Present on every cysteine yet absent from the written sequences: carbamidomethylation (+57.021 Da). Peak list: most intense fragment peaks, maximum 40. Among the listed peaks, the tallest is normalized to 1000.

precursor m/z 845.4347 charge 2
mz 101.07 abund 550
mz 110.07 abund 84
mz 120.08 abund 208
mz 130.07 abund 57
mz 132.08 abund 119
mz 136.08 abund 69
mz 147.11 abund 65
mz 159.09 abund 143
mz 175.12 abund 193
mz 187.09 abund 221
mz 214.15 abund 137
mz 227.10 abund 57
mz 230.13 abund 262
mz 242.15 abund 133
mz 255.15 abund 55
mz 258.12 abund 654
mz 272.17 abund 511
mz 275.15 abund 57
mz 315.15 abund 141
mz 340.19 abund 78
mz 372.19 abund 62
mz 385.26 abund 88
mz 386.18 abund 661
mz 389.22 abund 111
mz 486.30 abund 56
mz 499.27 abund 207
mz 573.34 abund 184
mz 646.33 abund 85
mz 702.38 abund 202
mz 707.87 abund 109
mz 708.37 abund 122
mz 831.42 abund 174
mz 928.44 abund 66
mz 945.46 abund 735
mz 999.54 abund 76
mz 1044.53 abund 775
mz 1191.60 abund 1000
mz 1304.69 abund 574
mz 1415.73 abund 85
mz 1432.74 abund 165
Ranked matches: {"AWQLFVNEESTIPR": "99%"}
Error: +1.6 ppm
Matched intensity: 90%
Backbone bonds with an ion: 12 of 13
From protein: Polymeric immunoglobulin receptor (PIGR, P01833)
Position in protein: 341-354
Organism: Homo sapiens
Stretches of unproven order: A1-W2
Assignments: 1191.60 = y10, 1044.53 = y9, 945.46 = y8, 386.18 = b3, 258.12 = b2, 1304.69 = y11, 101.07 = immonium Q, 272.17 = y2, 230.13 = a2, 120.08 = immonium F, 499.27 = b4, 702.38 = y6, 175.12 = y1, 573.34 = y5, 831.42 = y7, 1432.74 = y12, 159.09 = immonium W, 315.15 = int. WQ, 214.15 = int. QL-CO, 242.15 = int. QL, 708.37 = y12-H2O++ isotope, 389.22 = int. QLF, 707.87 = y12-H2O++, 385.26 = y3, 1415.73 = y12-NH3, 646.33 = b5, 928.44 = y8-NH3, 486.30 = y4, 255.15 = y2-NH3

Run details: The biological source of the sample is Homo sapiens. Recorded for this sample: material: saliva; clinical group: healthy; fraction: 1. The peptide ions were fragmented by HCD.